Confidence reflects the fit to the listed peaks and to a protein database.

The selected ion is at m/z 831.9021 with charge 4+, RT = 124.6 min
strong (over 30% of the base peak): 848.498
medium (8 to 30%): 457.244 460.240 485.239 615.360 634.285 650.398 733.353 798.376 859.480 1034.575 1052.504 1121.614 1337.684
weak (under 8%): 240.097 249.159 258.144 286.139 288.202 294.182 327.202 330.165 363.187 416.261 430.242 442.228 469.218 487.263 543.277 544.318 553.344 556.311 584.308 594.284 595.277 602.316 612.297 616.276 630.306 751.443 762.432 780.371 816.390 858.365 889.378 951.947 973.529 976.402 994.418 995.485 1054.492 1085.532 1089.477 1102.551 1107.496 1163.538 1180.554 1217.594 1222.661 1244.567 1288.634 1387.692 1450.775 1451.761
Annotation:
  363.187 y3
  460.240 y4
  634.285 y5
  733.353 y6
  995.485 y8
  1052.504 y9
  1180.554 y10
  602.316 b5
  816.390 b15^2
  951.947 b18^2
  258.144 y2-H2O
  442.228 y4-H2O
  616.276 y5-H2O
  1163.538 y10-NH3
  1102.551 y20-H2O^2
  485.239 b4-H2O
  584.308 b5-H2O
  286.139 internal DGL
Top candidate: EPLYVGVDDDKEVATVDGLEQGYVVC[Propionamide]PSEK
Match probability: 40%
Other candidates: none in contention
Precursor neutral mass: 3323.579 Da

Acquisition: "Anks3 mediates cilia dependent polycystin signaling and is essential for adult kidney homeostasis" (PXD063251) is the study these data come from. Sample from Mus musculus. Sample details: strain: Pkd1 flox/flox; Pax8rtTA; TetOCre; material: primary kidney cell culture; extract: anti-Anks3 immunoprecipitate, 75 kDa gel band. Protease: trypsin. Instrument of acquisition: Q Exactive Plus.